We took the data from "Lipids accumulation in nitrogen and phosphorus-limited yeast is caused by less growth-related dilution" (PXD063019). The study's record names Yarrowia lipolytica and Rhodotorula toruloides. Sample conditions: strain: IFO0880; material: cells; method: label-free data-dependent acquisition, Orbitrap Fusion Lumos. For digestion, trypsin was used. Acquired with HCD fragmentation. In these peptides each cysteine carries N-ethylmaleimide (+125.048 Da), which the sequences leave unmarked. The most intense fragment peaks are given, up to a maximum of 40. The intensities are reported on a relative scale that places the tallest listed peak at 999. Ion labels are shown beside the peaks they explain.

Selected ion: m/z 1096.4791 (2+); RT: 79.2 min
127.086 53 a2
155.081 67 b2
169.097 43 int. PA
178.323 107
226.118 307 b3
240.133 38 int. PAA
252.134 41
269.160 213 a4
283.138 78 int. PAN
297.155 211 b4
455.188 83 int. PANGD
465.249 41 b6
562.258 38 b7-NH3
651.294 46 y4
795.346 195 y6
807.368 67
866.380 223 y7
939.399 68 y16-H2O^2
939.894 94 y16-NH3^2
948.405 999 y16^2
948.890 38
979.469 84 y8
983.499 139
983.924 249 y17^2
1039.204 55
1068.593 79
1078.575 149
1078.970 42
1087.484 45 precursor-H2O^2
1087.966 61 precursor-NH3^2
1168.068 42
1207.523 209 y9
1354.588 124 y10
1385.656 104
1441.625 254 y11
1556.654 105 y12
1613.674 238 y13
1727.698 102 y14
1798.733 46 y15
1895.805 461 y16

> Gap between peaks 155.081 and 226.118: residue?
Subtraction gives 71.037, which matches the residue mass of alanine (A) (71.037).

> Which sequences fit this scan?
GPAAPANGDSFCIAGSCTFR (99%)

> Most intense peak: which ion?
m/z 948.405 corresponds to y16^2, i.e. the last 16 residues (PANGDSFCIAGSCTFR), charge 2+.

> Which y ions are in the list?
y4, y6, y7, y8, y9, y10, y11, y12, y13, y14, y15, y16 and y17.

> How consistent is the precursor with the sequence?
m/z calculated: 1096.4804. Resulting error: -1.2 ppm.